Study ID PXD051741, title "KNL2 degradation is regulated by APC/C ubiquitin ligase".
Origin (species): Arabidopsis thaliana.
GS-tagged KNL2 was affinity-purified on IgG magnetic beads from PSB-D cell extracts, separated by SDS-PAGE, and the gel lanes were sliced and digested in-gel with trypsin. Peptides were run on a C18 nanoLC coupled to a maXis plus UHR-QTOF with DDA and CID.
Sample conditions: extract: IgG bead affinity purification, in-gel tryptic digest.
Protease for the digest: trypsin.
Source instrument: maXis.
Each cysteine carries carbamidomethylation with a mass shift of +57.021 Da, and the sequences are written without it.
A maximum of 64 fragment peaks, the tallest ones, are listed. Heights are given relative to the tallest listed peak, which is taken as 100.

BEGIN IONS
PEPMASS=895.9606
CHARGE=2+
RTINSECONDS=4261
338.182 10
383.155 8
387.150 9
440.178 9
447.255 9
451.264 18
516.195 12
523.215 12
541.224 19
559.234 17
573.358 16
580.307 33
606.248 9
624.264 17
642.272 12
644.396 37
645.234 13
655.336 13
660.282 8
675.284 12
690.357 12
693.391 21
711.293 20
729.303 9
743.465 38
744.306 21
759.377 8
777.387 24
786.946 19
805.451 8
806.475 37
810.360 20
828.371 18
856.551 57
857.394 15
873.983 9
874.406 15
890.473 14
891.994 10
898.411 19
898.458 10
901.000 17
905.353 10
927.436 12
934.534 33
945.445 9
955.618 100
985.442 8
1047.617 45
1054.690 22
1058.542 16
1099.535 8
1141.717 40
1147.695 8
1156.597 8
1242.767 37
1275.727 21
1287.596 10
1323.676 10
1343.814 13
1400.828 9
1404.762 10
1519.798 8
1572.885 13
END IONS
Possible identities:
- AEADEEVLQILELYR (0.99)
Mods: none; Calculated mass: 1789.9098 Da; Error: -1.8 ppm; Share of listed intensity explained: 27%; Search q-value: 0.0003
Fragment matches:
338.18,y(2)
387.15,b(4)
451.26,y(3)
516.20,b(5)
580.31,y(4)
645.23,b(6)
693.39,y(5)
744.31,b(7)
806.48,y(6)
857.39,b(8)
934.53,y(7)
985.44,b(9)
1047.62,y(8)
1275.73,y(10)
1404.76,y(11)
1519.80,y(12)